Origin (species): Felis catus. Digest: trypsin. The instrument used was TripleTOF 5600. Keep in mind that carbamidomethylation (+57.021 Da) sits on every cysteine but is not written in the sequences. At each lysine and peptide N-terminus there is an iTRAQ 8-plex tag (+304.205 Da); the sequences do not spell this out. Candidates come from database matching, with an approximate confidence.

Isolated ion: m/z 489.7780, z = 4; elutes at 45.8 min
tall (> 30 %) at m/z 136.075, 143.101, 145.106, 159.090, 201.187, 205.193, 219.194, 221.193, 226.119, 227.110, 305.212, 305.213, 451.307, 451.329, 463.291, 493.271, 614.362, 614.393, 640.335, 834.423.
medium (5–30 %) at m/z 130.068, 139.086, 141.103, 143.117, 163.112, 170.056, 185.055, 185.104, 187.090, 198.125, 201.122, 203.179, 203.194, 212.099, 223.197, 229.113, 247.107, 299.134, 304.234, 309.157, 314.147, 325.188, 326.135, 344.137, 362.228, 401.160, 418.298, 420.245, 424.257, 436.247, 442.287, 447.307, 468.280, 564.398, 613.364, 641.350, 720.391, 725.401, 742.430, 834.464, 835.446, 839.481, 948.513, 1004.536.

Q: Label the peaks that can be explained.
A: y1 451.307; intact tag 305.212; Imm-W 159.090; Imm-Y 136.075; a1 463.291; b4 834.423; y3-NH3 725.401; y4 839.481; y4^2+ 420.245; y5-NH3^2+ 468.280; y3 742.430; b6 1004.536

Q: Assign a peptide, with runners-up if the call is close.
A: WLDDIGLPQYK (prob. 99%)